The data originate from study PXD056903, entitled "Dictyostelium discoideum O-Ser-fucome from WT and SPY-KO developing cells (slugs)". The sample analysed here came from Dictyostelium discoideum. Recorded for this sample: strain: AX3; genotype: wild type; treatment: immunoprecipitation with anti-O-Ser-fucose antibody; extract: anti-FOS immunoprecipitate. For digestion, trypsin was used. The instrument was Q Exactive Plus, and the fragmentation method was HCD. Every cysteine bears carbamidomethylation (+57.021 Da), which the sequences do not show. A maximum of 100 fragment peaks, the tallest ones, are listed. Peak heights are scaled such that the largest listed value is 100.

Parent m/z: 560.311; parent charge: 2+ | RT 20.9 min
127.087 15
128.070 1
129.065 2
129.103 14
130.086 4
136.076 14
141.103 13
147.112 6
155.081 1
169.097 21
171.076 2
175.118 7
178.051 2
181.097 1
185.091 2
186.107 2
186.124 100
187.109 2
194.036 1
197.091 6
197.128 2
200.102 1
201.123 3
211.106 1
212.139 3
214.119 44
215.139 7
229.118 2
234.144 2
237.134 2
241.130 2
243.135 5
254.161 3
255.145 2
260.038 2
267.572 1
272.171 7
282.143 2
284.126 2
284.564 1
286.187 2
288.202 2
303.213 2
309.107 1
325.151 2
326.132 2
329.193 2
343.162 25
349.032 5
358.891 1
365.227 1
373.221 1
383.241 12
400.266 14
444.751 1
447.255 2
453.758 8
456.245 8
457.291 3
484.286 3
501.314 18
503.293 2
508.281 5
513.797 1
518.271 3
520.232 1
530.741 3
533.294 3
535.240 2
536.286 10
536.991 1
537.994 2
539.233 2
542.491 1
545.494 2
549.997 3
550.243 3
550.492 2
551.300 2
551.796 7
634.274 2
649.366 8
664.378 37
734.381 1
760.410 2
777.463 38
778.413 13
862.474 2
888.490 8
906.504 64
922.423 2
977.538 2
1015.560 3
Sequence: NVELYTPRK
P(correct): 0.99
Modifications: none; Elemental formula: C50H82N14O15; Explained intensity: 70%; Cleavages seen: 8 of 8; From protein: Small ribosomal subunit protein eS21 (rps21, Q54BN4); Residues: 5-13
Identified fragments: {"147.112": "y1 +K", "303.213": "y2 +R", "400.266": "y3 +P", "501.314": "y4 +T", "664.378": "y5 +Y", "777.463": "y6 +L", "906.504": "y7 +E", "453.758": "y7(2+)", "503.293": "y8(2+) +V", "214.119": "b2 +NV", "343.162": "b3 +E", "456.245": "b4 +L", "129.103": "y1-18", "130.086": "y1-17", "286.187": "y2-17", "383.241": "y3-17", "484.286": "y4-17", "888.490": "y7-18", "444.751": "y7-18(2+)", "197.091": "b2-17", "325.151": "b3-18", "326.132": "b3-17", "186.124": "a2", "551.300": "p-18(2+)", "551.796": "p-17(2+)", "201.123": "internal VE-28", "211.106": "internal VE-18", "215.139": "internal EL-28", "229.118": "internal VE", "243.135": "internal EL", "254.161": "internal PR", "518.271": "internal YTPR", "136.076": "immonium Y"}